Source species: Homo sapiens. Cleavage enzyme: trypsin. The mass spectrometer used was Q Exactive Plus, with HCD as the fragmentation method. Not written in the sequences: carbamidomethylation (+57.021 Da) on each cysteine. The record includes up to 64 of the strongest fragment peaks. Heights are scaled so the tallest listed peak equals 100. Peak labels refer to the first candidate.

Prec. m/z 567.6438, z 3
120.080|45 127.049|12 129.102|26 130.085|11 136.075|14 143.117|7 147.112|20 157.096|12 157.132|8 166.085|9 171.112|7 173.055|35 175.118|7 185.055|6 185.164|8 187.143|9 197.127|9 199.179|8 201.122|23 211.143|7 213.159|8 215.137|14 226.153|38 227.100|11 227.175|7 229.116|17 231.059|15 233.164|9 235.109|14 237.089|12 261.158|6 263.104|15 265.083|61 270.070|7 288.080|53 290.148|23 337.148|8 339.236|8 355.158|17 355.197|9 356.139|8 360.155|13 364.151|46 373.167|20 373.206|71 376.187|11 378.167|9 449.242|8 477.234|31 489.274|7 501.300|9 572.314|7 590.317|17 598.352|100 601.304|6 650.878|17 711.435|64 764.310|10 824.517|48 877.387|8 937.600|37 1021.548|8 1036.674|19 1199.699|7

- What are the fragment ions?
  147.112 (y1 +K), 373.206 (y3 +PE), 501.300 (y4 +K), 598.352 (y5 +P), 711.435 (y6 +L), 824.517 (y7 +I), 937.600 (y8 +L), 1036.674 (y9 +V), 1199.699 (y10 +M[Dioxidation]), 650.878 (y11^2 +T), 173.055 (b2 +GD), 288.080 (b3 +D), 764.310 (b7), 877.387 (b8 +L), 129.102 (y1-H2O), 130.085 (y1-NH3), 355.197 (y3-H2O), 270.070 (b3-H2O), 185.164 (int(VL-CO)), 187.143 (int(IT-CO)), 197.127 (int(IT-H2O)), 199.179 (int(LI-CO)), 201.122 (int(DI-CO)), 211.143 (int(LP)), 213.159 (int(VL)), 215.137 (int(IT)), 226.153 (int(PK)), 227.100 (int(PE)), 227.175 (int(LI)), 229.116 (int(DI)), 231.059 (int(DD)), 235.109 (int(M[Dioxidation]V-CO)), 237.089 (int(TM[Dioxidation]-CO)), 263.104 (int(M[Dioxidation]V)), 265.083 (int(TM[Dioxidation])), 339.236 (int(LPK)), 360.155 (int(ITM[Dioxidation]-H2O)), 364.151 (int(TM[Dioxidation]V)), 376.187 (int(M[Dioxidation]VL)), 378.167 (int(ITM[Dioxidation])), 477.234 (int(ITM[Dioxidation]V)), 489.274 (int(M[Dioxidation]VLI))

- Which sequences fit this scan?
  GDDITM[Dioxidation]VLILPKPEK (90%)